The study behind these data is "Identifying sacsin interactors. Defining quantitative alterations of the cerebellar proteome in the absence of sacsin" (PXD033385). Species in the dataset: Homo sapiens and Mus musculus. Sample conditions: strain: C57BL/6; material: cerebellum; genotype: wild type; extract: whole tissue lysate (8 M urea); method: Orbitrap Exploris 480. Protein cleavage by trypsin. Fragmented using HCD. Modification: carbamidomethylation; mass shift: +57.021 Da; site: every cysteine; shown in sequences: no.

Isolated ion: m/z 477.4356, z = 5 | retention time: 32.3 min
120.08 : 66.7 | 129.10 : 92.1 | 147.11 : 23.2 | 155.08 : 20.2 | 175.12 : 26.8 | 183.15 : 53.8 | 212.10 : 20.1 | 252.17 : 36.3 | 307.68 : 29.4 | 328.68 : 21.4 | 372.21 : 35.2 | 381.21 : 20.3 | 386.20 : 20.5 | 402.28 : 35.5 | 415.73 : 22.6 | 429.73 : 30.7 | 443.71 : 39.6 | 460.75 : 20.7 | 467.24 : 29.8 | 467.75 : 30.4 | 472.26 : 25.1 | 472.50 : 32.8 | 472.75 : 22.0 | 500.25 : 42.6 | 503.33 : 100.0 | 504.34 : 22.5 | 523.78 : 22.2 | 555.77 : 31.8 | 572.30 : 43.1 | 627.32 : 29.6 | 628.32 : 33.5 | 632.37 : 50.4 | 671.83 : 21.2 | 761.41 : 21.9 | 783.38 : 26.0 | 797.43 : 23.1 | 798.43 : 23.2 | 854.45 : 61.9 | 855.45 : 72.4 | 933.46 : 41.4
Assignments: 175.12 y1, 328.68 y5++, 386.20 y6++, 443.71 y7++, 500.25 y8++, 671.83 y12++, 555.77 b10-H2O++, 120.08 immonium F
ID: NLHQSNFSLSGAQIDDNNPRR (0.90)
Calculated mass: 2382.1425 Da | Precursor mass error: -0.4 ppm | Explained intensity: 19% | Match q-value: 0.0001